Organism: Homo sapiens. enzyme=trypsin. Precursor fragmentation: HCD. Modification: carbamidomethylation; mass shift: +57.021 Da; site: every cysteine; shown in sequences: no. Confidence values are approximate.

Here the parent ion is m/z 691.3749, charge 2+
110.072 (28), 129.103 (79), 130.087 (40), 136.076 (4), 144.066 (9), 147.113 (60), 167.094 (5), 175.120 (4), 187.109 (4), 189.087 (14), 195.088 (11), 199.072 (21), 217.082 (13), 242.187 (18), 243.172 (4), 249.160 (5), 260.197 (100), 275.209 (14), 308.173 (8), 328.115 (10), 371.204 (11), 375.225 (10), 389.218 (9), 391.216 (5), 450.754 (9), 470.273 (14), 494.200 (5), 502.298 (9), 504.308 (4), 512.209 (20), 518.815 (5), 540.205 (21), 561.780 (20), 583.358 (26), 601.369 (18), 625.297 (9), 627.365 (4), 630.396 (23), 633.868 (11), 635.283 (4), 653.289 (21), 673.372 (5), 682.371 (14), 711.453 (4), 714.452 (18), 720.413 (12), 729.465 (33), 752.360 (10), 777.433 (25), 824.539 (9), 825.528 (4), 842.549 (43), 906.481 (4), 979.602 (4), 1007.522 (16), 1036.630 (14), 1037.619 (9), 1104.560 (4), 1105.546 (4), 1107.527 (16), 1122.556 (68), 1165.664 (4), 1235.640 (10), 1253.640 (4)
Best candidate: DTEGHLVRVVEK (99%)
Mods: none | Share of listed intensity explained: 56% | Cleavages seen: 9 of 11 | Protein: Na(+)/H(+) exchange regulatory cofactor NHE-RF3 (PDZK1, Q5T2W1) | Organism: Homo sapiens | Residues the ladder does not order: R8-V9, V10-E11
Fragment matches:
147.113  y1
375.225  y3
630.396  y5
729.465  y6
842.549  y7
979.602  y8
1036.630  y9
518.815  y9²⁺
1165.664  y10
633.868  y11²⁺
217.082  b2
540.205  b5
653.289  b6
752.360  b7
1007.522  b9
1235.640  b11
129.103  y1-H2O
130.087  y1-NH3
711.453  y6-H2O
824.539  y7-H2O
825.528  y7-NH3
199.072  b2-H2O
328.115  b3-H2O
635.283  b6-H2O
189.087  a2
512.209  a5
625.297  a6
682.371  prec-H2O²⁺
167.094  internal GH-CO
195.088  internal GH
308.173  internal GHL
110.072  immonium H